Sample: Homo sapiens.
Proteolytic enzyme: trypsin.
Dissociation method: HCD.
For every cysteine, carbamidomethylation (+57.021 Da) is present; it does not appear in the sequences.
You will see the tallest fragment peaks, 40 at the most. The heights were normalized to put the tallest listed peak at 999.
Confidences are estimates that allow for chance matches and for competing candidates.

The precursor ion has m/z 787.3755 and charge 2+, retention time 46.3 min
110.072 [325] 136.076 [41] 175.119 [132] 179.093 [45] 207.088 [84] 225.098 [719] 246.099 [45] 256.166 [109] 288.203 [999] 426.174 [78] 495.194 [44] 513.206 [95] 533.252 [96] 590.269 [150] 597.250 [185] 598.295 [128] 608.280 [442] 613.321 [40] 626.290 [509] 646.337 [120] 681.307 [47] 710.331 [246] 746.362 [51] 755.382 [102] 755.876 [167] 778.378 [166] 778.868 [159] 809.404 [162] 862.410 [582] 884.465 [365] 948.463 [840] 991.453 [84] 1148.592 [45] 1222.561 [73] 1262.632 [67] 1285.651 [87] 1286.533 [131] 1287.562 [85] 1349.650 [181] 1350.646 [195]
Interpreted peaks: y2 = 288.20, y8 = 948.46, b2 = 225.10, b6 = 626.29, b6-H2O = 608.28, y8-CH4SO = 884.47, immonium H = 110.07, y13-NH3 2+ = 710.33, y12 iso1 = 1350.65, y12 = 1349.65, precursor-H2O 2+ = 778.38, precursor-NH3 2+ = 778.87, y1 = 175.12, a6 = 598.30, precursor-CH4SO 2+ = 755.38, b5 = 513.21, y12-CH4SO = 1285.65, b2-H2O = 207.09, b4 = 426.17, y11 = 1262.63, y5 = 681.31, y10 = 1148.59, b5-H2O = 495.19
Top candidate: HSSNSLPGLM(+15.99)MDLR
Confidence: 0.50
Other possibilities: HSSNSLPGLMM(+15.99)DLR 0.45
Species: Homo sapiens | Precursor neutral mass: 1572.736 Da